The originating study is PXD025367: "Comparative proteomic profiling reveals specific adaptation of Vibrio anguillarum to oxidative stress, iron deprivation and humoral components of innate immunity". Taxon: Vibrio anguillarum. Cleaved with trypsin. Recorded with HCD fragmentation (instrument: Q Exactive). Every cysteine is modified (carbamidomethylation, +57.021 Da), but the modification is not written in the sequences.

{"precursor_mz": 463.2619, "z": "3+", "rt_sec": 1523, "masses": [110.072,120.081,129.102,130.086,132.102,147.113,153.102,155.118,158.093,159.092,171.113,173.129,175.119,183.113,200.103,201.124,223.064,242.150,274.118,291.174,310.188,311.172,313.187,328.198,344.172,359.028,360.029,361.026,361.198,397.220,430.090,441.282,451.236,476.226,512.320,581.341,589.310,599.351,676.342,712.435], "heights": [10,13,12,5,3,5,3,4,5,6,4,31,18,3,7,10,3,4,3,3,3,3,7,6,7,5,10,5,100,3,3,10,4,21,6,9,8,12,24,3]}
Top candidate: KAQLASLSLDWR, probability 0.99
Formula: C62H102N18O18 | Mass error: +1.4 ppm | Explained intensity: 76% | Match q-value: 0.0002 | Measured neutral mass: 1386.764 Da
Peak annotations: 158.093 is y(1)-NH3 | 159.092 is imm(W) | 173.129 is internal SL-CO | 175.119 is y(1) | 183.113 is b(2)-NH3 | 200.103 is internal AQ | 201.124 is internal SL | 242.150 is internal QL | 291.174 is b(6)-H2O^2 | 310.188 is b(3)-H2O | 311.172 is b(3)-NH3 | 313.187 is internal AQL | 328.198 is b(3) | 344.172 is y(2)-NH3 | 361.198 is y(2) | 441.282 is b(4) | 476.226 is y(3) | 512.320 is b(5) | 581.341 is b(6)-H2O | 589.310 is y(4) | 599.351 is b(6) | 676.342 is y(5) | 712.435 is b(7)